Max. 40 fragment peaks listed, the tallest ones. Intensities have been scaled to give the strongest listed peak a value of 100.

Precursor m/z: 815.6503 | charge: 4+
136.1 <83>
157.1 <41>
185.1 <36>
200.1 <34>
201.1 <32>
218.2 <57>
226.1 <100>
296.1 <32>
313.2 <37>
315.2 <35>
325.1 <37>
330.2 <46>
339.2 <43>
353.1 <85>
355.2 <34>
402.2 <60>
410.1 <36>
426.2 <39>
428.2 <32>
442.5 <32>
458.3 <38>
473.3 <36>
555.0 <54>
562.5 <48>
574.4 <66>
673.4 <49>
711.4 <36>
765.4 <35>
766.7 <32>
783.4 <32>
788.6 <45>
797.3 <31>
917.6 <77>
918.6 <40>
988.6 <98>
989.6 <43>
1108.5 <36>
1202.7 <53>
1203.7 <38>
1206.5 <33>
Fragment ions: no assignments
Peptide candidates: not identified

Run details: Taxon: Mus musculus. MS used: Orbitrap Fusion Lumos. The fragment scans are low resolution (about ±0.5 m/z).